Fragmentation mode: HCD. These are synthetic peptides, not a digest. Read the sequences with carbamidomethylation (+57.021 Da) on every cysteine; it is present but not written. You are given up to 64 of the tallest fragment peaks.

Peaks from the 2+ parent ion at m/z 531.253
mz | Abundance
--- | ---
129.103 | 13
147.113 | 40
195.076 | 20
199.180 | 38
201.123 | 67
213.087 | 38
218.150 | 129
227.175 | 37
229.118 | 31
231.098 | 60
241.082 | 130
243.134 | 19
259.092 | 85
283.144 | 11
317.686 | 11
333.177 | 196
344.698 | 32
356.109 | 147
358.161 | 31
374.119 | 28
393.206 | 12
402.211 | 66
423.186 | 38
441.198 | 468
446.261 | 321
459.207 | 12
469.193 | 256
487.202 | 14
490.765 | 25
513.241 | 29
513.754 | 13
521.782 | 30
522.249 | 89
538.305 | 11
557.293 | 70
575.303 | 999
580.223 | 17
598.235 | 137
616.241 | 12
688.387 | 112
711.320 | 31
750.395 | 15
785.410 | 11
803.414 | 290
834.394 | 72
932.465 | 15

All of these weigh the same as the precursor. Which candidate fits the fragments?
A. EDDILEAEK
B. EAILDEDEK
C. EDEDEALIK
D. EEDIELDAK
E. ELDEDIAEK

Choose D, EEDIELDAK.

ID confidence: almost certain, 99%
Explained peaks: y(5) at 575.303, y(4) at 446.261, y(7) at 803.414, b(4)-H2O at 469.193, y(3) at 333.177, b(3)-H2O at 356.109, b(5)-H2O at 598.235, b(2)-H2O at 241.082, y(2) at 218.150, y(6) at 688.387, precursor-H2O++ at 522.249, b(2) at 259.092, y(5)-H2O at 557.293, y(2)-NH3 at 201.123, y(7)++ at 402.211, a(2) at 231.098, y(1) at 147.113, y(6)++ at 344.698, DI internal at 229.118, EDI internal at 358.161, b(6)-H2O at 711.320, b(3) at 374.119, IE internal at 243.134, y(8) at 932.465, b(4) at 487.202, y(1)-H2O at 129.103, a(4) at 459.207, b(5) at 616.241, y(7)-H2O++ at 393.206, y(7)-H2O at 785.410